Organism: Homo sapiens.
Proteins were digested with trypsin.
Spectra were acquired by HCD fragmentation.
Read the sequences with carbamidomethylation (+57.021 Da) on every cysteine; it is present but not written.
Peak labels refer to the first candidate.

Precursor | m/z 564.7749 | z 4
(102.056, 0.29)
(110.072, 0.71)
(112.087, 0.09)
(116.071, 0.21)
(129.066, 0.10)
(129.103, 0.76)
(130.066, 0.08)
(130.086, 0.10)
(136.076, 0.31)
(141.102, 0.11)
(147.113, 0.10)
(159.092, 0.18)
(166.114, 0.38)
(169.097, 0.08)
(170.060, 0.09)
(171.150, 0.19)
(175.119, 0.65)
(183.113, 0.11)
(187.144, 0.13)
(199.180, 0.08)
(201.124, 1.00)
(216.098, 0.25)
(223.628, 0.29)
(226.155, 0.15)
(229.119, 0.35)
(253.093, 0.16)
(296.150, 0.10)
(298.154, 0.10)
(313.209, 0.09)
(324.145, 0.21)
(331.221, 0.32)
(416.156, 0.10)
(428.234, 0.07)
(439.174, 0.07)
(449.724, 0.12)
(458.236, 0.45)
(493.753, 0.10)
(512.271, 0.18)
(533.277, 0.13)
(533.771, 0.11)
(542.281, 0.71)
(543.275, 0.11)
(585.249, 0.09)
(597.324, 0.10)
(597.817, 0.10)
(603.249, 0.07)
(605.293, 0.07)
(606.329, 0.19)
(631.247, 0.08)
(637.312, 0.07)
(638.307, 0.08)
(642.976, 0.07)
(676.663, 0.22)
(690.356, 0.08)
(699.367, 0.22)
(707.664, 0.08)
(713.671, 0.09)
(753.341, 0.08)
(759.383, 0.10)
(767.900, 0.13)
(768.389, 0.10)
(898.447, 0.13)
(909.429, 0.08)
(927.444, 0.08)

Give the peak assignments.
175.119 -> y1 | 331.221 -> y2 | 166.114 -> y2++ | 223.628 -> y3++ | 458.236 -> y7++ | 493.753 -> y8++ | 542.281 -> y9++ | 606.329 -> y10++ | 699.367 -> y11++ | 767.900 -> y12++ | 512.271 -> y12+++ | 642.976 -> y15+++ | 676.663 -> y16+++ | 229.119 -> b2 | 313.209 -> y2-H2O | 428.234 -> y3-H2O | 898.447 -> y7-NH3 | 449.724 -> y7-NH3++ | 533.277 -> y9-H2O++ | 533.771 -> y9-NH3++ | 597.324 -> y10-H2O++ | 597.817 -> y10-NH3++ | 690.356 -> y11-H2O++ | 759.383 -> y12-NH3++ | 201.124 -> a2 | 141.102 -> PA-CO internal | 169.097 -> PA internal | 216.098 -> TN internal | 226.155 -> KP internal | 253.093 -> DH internal | 296.150 -> HW-CO internal | 324.145 -> HW internal | 416.156 -> YDH internal | 439.174 -> DHW internal | 585.249 -> PKEDD internal | 102.056 -> imm(E) | 110.072 -> imm(H) | 112.087 -> imm(R-NH3) | 136.076 -> imm(Y) | 159.092 -> imm(W)

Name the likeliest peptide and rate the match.
VETNYDHWKPAPKEDDRR (very high, 99%)